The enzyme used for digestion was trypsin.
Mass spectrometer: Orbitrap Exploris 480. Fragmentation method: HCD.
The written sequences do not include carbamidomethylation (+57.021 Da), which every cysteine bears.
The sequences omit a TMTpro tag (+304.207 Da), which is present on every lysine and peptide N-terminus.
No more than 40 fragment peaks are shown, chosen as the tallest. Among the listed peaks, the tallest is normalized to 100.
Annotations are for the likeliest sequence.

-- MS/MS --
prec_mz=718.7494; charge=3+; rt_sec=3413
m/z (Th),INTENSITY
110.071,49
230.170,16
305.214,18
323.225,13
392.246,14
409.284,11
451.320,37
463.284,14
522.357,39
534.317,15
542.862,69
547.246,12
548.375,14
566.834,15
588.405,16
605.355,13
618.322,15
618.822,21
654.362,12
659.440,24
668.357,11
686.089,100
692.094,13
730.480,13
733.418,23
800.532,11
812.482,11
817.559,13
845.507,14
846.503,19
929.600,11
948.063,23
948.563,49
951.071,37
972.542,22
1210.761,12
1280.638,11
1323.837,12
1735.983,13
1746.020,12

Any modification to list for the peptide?
Yes, this peptide carries phosphorylation on S9.

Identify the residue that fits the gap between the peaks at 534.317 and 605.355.
Gap of 71.038 observed, consistent with residue mass 71.037 for alanine (A).

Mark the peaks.
451.320: y1; 817.559: y4; 409.284: y4 2+; 542.862: y7 2+; 392.246: b1; 463.284: b2; 534.317: b3; 605.355: b4; 733.418: b6; 846.503: b7; 800.532: y4-NH3; 1210.761: y9-H3PO4; 1323.837: y10-H3PO4; 972.542: b9-H3PO4; 686.089: parent-H3PO4 3+; 305.214: cleaved tag

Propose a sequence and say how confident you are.
SAAAGALGS[Phospho]PGLPLRK
ID confidence: very strong

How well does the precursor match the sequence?
Since the calculated m/z is 718.7479, the error works out to +2.1 ppm.